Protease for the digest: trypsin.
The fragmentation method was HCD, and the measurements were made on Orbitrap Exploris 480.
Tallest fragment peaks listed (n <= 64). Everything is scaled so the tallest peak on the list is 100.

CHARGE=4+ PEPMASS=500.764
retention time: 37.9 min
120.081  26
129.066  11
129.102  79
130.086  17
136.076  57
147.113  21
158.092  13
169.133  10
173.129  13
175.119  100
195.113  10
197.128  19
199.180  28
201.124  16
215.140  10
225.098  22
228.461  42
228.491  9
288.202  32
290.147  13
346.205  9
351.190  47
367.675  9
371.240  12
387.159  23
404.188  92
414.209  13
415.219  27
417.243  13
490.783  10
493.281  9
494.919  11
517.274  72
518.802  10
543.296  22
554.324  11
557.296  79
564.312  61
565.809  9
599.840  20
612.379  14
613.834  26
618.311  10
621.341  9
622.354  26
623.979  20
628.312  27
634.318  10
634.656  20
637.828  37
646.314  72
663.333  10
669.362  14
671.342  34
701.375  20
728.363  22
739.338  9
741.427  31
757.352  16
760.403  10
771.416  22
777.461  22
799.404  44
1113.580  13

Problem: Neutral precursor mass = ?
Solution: 1999.027 Da, from (m/z − 1.00728) × 4.

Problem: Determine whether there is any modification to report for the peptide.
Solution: The answer is no.

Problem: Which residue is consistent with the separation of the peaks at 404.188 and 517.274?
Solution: Peak-to-peak difference 113.086; matches leucine or isoleucine (L/I), residue mass 113.084.

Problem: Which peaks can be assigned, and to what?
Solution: 158.092 is y1-NH3, 175.119 is y1, 197.128 is b2-H2O, 215.140 is b2, 290.147 is y2, 371.240 is b3, 387.159 is y3-NH3, 404.188 is y3, 490.783 is b8-H2O 2+, 517.274 is y4, 557.296 is b9 2+, 612.379 is b5, 613.834 is b10 2+, 628.312 is y5-H2O, 646.314 is y5, 669.362 is b11-NH3 2+, 741.427 is b6, 757.352 is y6-NH3, 1113.580 is b9

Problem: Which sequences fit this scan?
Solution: {"ITRLQEKEDLQELNDR": 0.99}

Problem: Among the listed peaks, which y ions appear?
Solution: y1, y2, y3, y4 and y5.